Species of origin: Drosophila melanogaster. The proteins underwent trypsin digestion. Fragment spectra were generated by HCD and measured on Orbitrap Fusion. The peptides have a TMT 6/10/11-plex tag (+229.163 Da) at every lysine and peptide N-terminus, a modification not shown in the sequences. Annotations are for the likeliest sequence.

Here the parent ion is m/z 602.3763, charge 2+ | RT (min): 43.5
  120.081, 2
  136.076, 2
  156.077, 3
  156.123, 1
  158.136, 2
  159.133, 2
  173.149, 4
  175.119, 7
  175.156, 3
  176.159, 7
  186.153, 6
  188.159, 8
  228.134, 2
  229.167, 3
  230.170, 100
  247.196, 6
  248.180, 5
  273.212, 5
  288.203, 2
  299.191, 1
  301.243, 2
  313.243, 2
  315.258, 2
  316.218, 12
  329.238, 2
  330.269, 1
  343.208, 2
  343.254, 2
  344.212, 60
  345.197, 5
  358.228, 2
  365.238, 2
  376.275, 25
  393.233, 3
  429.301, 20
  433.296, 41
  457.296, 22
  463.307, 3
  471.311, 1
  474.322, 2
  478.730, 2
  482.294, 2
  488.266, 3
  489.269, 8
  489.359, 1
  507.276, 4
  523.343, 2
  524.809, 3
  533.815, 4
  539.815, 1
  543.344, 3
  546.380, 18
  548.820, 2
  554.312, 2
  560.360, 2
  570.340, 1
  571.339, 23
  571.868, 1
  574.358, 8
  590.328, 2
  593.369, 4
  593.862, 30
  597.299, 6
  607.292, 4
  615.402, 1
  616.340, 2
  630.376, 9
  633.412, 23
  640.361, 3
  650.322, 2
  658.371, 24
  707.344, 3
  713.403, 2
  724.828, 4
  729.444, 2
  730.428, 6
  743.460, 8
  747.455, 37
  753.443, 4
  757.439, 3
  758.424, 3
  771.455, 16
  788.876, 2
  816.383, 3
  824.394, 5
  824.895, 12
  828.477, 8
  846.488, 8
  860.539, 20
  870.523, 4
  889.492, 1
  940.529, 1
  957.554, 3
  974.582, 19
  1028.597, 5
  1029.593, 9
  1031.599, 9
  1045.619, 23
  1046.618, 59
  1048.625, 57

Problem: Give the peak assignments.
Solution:
228.134	internal IN
230.170	cleaved tag
316.218	a1
344.212	b1
376.275	y1
429.301	a2
433.296	y2
457.296	b2
543.344	a3
546.380	y3
554.312	b3-NH3
571.339	b3
593.369	precursor-H2O++
593.862	precursor-NH3++
615.402	y4-H2O
630.376	a4
633.412	y4
640.361	b4-H2O
658.371	b4
729.444	y5-H2O
730.428	y5-NH3
743.460	a5
747.455	y5
753.443	b5-H2O
771.455	b5
828.477	b6
860.539	y6

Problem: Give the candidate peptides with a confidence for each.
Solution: NINSLGK (prob. 99%)

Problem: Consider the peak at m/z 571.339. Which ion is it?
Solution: Peak m/z 571.339 -> b3: the first 3 residues (NIN), charge 1+.